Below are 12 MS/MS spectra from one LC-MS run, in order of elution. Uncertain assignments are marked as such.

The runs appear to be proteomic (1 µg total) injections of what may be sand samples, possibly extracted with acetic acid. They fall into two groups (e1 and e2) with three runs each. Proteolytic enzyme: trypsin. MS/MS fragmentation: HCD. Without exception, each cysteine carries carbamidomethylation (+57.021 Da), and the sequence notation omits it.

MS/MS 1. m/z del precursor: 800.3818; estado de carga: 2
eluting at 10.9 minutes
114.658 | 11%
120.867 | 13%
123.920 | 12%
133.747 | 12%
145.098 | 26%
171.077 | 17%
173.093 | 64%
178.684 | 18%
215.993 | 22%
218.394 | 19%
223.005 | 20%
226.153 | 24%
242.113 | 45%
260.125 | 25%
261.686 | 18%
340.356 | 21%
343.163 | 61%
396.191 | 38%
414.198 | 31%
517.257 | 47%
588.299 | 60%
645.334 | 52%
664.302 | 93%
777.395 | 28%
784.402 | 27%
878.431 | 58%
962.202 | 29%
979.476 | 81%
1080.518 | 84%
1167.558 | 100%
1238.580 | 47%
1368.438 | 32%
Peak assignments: 1167.558 [y11] | 664.302 [y6] | 1080.518 [y10] | 979.476 [y9] | 173.093 [b2] | 343.163 [b4-H2O] | 878.431 [y8] | 1238.580 [y12] | 242.113 [b3-H2O] | 414.198 [b5-H2O] | 777.395 [y7] | 145.098 [a2] | 260.125 [b3]
Putative peptide: TASTASTTTINSSNSR at M+1 [fairly confident, 90%]
Formula: C61H107N21O29; Monoisotopic mass: 1597.7544 Da

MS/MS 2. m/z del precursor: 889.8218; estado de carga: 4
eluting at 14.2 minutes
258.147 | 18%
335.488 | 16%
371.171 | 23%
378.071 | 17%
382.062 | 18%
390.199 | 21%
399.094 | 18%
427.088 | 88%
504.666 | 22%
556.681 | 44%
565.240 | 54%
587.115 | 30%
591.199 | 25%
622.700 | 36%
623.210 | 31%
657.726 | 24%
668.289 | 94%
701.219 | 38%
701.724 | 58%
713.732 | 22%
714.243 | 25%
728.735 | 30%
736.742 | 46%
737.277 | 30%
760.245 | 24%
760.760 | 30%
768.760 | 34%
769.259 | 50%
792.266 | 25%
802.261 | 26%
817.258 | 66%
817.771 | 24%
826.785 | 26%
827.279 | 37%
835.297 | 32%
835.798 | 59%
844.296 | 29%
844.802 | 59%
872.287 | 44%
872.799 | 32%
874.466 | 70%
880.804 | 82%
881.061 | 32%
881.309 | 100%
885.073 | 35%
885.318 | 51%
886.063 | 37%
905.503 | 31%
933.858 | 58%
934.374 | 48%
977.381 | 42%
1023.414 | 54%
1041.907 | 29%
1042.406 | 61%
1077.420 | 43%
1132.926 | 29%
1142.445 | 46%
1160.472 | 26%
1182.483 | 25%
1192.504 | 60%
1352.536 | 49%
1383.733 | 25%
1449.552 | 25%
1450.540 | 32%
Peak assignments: 1042.406 [y18++ isotope] | 933.858 [y16++] | 701.724 [b11++ isotope] | 1023.414 [y9] | 565.240 [y4] | 885.318 [precursor-NH3++++ isotope] | 1142.445 [y10-H2O] | 736.742 [b12++] | 556.681 [b9++] | 1077.420 [y19++] | 977.381 [y17++] | 701.219 [b11++] | 885.073 [precursor-NH3++++] | 737.277 [y6] | 1041.907 [y18++] | 1132.926 [y20-H2O++] | 1160.472 [y10] | 1449.552 [y12] | 792.266 [b13-H2O++] | 504.666 [b8-NH3++]
Putative peptide: CDCHNHSNSCEAESGSCICEHNTAGDTCER at M+2 [fairly confident, 90%]
Formula: C130H200N48O58S6; Monoisotopic mass: 3553.2500 Da

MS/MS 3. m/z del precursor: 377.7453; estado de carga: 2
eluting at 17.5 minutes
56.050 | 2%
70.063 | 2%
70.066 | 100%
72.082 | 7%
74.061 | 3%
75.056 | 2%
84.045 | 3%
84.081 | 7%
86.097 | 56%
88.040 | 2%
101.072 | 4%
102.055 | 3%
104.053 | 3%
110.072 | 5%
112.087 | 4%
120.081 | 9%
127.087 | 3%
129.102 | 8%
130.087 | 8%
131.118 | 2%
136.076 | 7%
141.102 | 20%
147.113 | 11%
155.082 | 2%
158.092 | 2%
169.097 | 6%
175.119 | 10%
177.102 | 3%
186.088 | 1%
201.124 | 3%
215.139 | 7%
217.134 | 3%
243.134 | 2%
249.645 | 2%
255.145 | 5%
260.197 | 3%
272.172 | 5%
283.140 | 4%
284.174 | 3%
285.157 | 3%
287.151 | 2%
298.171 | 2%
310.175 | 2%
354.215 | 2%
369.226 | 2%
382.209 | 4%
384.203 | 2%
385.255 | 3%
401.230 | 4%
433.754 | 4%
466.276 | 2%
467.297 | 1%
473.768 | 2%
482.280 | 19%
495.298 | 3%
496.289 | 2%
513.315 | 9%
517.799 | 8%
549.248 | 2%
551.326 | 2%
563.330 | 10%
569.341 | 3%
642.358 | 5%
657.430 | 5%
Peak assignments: 70.066 [imm. P] | 86.097 [imm. L/I] | 147.113 [y1] | 129.102 [y1-H2O] | 130.087 [y1-NH3] | 72.082 [imm. V] | 84.081 [imm. K-NH3] | 657.430 [y6] | 255.145 [a3] | 283.140 [b3] | 101.072 [imm. Q] | 382.209 [b4] | 127.087 [a2] | 285.157 [int(GQV)] | 260.197 [y2] | 495.298 [b5] | 84.045 [imm. Q-NH3] | 155.082 [b2] | 354.215 [a4] | 158.092 [int(GQ-CO)] | 186.088 [int(GQ)] | 467.297 [a5]
Putative peptide: PGQVLLK [doubtful, 35%]; alternatively PGQVILK [doubtful, 35%]

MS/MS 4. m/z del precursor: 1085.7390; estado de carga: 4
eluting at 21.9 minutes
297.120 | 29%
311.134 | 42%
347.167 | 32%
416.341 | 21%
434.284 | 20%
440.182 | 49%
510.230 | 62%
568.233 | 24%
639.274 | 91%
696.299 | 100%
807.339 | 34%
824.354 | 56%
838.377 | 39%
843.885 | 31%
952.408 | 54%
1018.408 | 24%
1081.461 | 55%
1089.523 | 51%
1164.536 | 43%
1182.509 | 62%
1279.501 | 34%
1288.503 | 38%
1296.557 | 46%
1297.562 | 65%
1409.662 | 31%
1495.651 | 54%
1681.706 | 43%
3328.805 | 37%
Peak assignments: 696.299 [y6] | 639.274 [y5] | 1297.562 [y11 isotope] | 510.230 [y4] | 1182.509 [y10] | 824.354 [y7] | 1081.461 [y9] | 1495.651 [y13] | 952.408 [y8] | 440.182 [b4-NH3] | 1296.557 [y11] | 1164.536 [b22-NH3++] | 311.134 [b3-NH3] | 838.377 [b8-NH3] | 807.339 [y7-NH3] | 1279.501 [y11-NH3] | 347.167 [y3] | 843.885 [b15-H2O++] | 568.233 [b5-NH3]
Putative peptide: QQAEQAQAQDNVQHQPATGDAQQGQGQAQNTEQQGEYDGR at M+2 [leaning, 75%]; alternatively QQAEQAQAQDNVQHQPATGDAQQGQGQ(deam)AQNTEQQGEYDGR at M+1 [doubtful, 5%]

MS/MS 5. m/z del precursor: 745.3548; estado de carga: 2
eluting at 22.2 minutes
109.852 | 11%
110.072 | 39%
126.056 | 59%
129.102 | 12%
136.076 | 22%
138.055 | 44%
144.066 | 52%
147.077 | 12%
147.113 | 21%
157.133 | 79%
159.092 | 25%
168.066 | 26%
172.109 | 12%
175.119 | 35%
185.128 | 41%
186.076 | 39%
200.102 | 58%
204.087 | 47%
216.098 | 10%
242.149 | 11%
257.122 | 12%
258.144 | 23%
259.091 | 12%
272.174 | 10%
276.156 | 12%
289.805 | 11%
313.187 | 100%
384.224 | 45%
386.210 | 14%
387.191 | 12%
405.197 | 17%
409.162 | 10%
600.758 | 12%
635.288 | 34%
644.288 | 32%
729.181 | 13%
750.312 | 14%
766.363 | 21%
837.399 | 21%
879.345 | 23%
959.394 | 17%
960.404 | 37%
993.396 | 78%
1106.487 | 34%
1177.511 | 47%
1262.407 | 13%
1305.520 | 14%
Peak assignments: 313.187 [b3] | 157.133 [a2] | 993.396 [y8] | 200.102 [int(QA)] | 1177.511 [y10] | 384.224 [b4] | 185.128 [b2] | 1106.487 [y9] | 635.288 [y5] | 644.288 [y11-H2O++] | 258.144 [y2-H2O] | 837.399 [b8-H2O] | 147.113 [y1] | 405.197 [y3] | 750.312 [y6] | 259.091 [int(EE)] | 276.156 [y2] | 129.102 [y1-H2O] | 387.191 [y3-H2O] | 172.109 [int(QA-CO)] | 242.149 [int(LQ)]
Putative peptide: ALQAINEDTEEEK [confident, 99%]
Formula: C61H100N16O27; Monoisotopic mass: 1488.6944 Da

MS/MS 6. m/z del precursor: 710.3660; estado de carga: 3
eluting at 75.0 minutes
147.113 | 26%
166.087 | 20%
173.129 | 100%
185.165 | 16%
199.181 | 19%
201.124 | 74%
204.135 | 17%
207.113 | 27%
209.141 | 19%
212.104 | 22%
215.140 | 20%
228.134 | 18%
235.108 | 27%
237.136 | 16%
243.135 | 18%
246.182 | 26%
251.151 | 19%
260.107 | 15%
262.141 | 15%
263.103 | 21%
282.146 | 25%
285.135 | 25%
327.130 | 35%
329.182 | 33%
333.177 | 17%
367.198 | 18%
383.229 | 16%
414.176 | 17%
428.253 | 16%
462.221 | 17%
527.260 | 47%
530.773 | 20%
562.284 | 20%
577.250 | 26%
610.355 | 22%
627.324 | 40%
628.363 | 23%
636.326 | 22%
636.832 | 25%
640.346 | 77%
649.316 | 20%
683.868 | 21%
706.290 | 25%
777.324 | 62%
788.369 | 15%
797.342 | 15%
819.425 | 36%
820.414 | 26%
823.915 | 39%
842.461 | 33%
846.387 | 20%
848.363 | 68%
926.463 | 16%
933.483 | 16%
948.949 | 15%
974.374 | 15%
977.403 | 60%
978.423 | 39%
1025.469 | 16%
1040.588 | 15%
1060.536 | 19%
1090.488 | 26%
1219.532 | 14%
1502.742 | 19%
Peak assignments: 627.324 [b12-H2O++] | 823.915 [b15++] | 842.461 [b7] | 636.832 [b12++ isotope] | 636.326 [b12++] | 683.868 [b13-H2O++] | 166.087 [y1] | 209.141 [a2] | 237.136 [b2]
Putative peptide: HVLIHNQPTSGSLFDFGLF [leaning, 75%]

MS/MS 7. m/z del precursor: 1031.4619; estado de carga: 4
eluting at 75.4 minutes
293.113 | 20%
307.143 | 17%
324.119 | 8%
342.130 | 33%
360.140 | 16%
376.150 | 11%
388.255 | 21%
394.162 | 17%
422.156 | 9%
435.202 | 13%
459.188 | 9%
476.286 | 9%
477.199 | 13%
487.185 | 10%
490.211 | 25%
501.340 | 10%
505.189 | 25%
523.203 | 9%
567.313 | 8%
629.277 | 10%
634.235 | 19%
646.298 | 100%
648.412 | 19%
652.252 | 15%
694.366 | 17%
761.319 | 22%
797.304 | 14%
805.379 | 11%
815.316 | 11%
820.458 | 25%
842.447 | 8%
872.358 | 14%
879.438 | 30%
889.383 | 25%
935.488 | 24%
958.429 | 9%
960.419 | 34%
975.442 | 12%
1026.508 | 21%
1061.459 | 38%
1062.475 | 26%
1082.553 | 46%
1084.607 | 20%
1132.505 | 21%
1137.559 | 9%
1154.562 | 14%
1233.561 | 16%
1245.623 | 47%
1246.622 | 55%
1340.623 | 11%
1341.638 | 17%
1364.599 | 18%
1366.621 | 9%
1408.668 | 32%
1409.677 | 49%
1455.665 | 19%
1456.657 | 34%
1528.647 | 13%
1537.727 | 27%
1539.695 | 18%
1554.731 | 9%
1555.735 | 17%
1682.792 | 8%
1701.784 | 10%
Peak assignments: 646.298 [y6] | 1061.459 [y10] | 960.419 [y9] | 889.383 [y8] | 761.319 [y7] | 1132.505 [y11] | 1364.599 [y13] | 307.143 [y2] | 1233.561 [y12] | 872.358 [y8-NH3] | 435.202 [y4] | 975.442 [b9-H2O] | 805.379 [b7] | 629.277 [y6-NH3]
Putative peptide: TLTTCVESTYVNYQQETSAAMNTYMTATAQDPNGACK at M+2 [leaning, 80%]

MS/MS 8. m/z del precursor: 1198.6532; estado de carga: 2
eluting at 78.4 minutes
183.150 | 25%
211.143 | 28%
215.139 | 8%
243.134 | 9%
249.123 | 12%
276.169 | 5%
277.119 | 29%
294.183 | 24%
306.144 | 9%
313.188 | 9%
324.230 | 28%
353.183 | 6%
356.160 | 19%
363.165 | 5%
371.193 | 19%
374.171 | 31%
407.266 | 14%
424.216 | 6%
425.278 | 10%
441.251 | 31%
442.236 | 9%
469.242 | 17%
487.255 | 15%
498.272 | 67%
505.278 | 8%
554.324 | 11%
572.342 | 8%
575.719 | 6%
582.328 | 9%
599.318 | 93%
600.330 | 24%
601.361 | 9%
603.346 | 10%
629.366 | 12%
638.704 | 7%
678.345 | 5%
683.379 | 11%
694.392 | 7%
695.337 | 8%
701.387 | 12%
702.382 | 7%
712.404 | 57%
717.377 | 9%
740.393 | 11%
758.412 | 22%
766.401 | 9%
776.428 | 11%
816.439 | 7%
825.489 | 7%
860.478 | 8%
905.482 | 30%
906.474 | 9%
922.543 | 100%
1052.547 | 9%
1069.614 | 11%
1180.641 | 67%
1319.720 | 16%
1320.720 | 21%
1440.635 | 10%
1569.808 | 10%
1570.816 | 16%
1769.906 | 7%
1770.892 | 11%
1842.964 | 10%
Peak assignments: 1320.720 [y12 isotope] | 371.193 [b3] | 1319.720 [y12] | 1570.816 [y14 isotope] | 487.255 [y5-NH3] | 603.346 [y6] | 1569.808 [y14] | 243.134 [b2] | 766.401 [y7] | 215.139 [a2] | 1769.906 [y16] | 353.183 [b3-H2O]
Putative peptide: IEQLAASLSYPLTELYVVNGSK at M+1 [leaning, 70%]

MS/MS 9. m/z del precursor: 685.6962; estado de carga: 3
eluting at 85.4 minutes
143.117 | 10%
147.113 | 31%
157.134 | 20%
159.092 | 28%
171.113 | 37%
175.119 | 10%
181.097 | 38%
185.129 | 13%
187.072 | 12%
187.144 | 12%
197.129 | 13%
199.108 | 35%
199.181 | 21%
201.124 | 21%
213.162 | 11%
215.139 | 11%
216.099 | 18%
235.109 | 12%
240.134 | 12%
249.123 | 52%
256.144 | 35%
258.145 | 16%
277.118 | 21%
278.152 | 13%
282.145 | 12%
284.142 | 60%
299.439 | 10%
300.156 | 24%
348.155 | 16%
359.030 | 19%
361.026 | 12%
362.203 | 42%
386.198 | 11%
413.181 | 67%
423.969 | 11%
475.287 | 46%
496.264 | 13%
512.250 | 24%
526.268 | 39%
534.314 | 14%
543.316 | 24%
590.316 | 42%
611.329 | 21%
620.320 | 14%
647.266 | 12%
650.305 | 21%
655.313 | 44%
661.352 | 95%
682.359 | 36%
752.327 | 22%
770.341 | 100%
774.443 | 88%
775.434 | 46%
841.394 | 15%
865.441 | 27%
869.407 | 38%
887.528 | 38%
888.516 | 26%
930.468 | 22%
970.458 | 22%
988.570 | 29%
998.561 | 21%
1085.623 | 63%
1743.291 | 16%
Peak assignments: 770.341 [b6] | 661.352 [y6] | 774.443 [y7] | 413.181 [b3] | 1085.623 [y10] | 284.142 [b2] | 475.287 [y4] | 655.313 [b5] | 590.316 [y5] | 362.203 [y3] | 526.268 [b4] | 181.097 [int(TP-H2O)] | 887.528 [y8] | 869.407 [b7] | 171.113 [int(TP-CO)] | 199.108 [int(TP)] | 256.144 [a2] | 147.113 [y1] | 988.570 [y9] | 159.092 [imm. W] | 543.316 [y10++] | 300.156 [int(TPT)] | 752.327 [b6-H2O] | 970.458 [b8] | 201.124 [int(VT)] | 157.134 [int(LA-CO)] | 216.099 [int(SQ)] | 258.145 [y2-NH3] | 534.314 [y10-H2O++] | 185.129 [int(LA)] | 197.129 [int(TI-H2O)] | 282.145 [int(TPT-H2O)] | 187.072 [int(AD)] | 187.144 [int(TI-CO)] | 215.139 [int(TI)]
Putative peptide: PWELEDVTPTILADLSQK [confident, 99%]
Formula: C93H147N21O31; Monoisotopic mass: 2054.0572 Da

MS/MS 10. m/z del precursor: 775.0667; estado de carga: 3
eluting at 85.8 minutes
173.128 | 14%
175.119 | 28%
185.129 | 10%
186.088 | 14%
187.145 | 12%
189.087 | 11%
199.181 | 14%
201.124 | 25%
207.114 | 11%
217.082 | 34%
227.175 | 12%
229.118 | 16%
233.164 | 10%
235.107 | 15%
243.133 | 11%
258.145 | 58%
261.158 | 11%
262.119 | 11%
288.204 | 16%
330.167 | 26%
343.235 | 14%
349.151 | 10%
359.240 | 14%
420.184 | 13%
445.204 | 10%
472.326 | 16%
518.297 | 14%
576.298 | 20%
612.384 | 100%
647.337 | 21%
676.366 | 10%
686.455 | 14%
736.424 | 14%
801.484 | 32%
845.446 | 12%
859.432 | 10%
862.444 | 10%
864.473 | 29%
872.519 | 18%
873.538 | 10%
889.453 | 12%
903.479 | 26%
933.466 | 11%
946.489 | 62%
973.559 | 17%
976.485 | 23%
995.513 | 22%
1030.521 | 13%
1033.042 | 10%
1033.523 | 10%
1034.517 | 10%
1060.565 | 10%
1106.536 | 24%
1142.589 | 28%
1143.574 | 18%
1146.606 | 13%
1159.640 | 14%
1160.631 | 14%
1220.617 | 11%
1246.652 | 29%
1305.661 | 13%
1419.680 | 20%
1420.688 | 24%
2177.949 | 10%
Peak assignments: 612.384 [y5] | 258.145 [b3] | 864.473 [y7] | 175.119 [y1] | 1142.589 [y9] | 1420.688 [y11 isotope] | 976.485 [y16++] | 995.513 [y8] | 1419.680 [y11] | 1305.661 [y10] | 859.432 [y14++] | 349.151 [int(SFN)]
Putative peptide: SGLISFNALNYFMHDPILNR at M+1 [confident, 98%]
Formula: C106H160N28O29S; Monoisotopic mass: 2321.1627 Da
Further peaks fit a co-eluting peptide: IPTVFSAEGQFSLGLEETELR, charge 3, m/z 775.07; its peaks: 288.204 [y2] | 518.297 [y4] | 647.337 [y5] | 845.446 [b8] | 946.489 [y8] | 1030.521 [b10] | 1146.606 [y10]

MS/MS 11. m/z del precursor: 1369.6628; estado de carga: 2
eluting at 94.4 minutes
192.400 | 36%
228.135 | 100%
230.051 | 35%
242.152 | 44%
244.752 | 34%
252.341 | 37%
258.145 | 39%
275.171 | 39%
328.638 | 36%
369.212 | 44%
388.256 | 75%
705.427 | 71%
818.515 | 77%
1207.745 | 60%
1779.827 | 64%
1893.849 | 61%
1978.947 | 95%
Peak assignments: 228.135 [b2] | 818.515 [y7] | 388.256 [y3] | 705.427 [y6] | 242.152 [int(QL)] | 275.171 [y2] | 258.145 [y2-NH3]
Putative peptide: VQLTDSDPDDDDELCTVIFAVLQK at M+2 [tentative, 60%]

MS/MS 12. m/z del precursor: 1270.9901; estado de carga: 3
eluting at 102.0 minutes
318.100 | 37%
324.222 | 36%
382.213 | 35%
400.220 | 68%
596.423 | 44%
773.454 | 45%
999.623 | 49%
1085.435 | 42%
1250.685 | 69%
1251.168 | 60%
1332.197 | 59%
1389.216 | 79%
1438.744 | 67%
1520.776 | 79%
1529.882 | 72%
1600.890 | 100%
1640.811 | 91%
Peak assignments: 1600.890 [y15] | 1389.216 [y26++] | 400.220 [b4] | 1438.744 [y27++] | 999.623 [y9] | 773.454 [y7] | 382.213 [b4-H2O]
Putative peptide: AISQIQEYVDYYGGSGVQHIALNTSDIITAIEALR at M+2 [tentative, 60%]